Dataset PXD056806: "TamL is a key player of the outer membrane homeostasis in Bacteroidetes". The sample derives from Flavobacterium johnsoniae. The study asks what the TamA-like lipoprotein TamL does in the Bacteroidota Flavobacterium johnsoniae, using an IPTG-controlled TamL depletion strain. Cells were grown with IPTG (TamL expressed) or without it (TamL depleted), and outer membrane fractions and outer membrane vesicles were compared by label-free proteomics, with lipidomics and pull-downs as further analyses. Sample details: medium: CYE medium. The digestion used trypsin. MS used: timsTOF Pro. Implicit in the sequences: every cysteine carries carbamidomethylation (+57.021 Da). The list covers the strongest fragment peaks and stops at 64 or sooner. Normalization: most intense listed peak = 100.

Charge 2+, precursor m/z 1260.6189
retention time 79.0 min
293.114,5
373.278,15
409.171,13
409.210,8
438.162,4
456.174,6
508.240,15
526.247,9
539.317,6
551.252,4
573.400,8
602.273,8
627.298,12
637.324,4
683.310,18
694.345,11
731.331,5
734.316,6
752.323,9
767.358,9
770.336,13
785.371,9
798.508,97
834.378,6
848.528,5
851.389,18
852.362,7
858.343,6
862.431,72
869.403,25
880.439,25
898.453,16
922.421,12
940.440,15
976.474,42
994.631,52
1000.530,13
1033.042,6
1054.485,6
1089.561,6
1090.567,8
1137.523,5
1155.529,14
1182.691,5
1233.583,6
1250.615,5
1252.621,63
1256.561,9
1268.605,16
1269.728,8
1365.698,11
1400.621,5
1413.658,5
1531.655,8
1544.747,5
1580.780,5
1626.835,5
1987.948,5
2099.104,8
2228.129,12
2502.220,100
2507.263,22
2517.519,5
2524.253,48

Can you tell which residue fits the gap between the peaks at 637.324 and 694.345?
The difference is 57.021, which corresponds to glycine (G), residue mass 57.021.

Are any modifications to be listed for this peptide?
None to report.

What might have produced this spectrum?
EYYLNSVANTIYLNPAGDLDFK
Certainty: confident
Next best: none

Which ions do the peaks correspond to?
  293.114 b2
  409.210 y3
  438.162 b3-H2O
  456.174 b3
  551.252 b4-H2O
  637.324 y5
  683.310 b5
  694.345 y6
  752.323 b6-H2O
  770.336 b6
  851.389 b7-H2O
  852.362 b7-NH3
  862.431 y8
  869.403 b7
  922.421 b8-H2O
  940.440 b8
  976.474 y9
  1033.042 y19^2+
  1054.485 b9
  1089.561 y10
  1090.567 y10 M+1
  1137.523 b10-H2O
  1155.529 b10
  1250.615 b11-H2O
  1252.621 y11
  1268.605 b11
  1365.698 y12
  1413.658 b12-H2O
  1544.747 b13
  1580.780 y14
  2228.129 y20

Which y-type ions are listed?
y3, y5, y6, y8, y9, y10, y11, y12, y14, y19 and y20.

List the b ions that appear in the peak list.
b2, b3, b5, b6, b7, b8, b9, b10, b11 and b13.

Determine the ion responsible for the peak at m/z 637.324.
The peak at m/z 637.324 is assigned to y5, which represents the last 5 residues (DLDFK), charge 1+.

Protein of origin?
Protease-4 (SAMN05444388_101194, A0A1M5G010), residues 138 to 159 (shared; other genes: 1).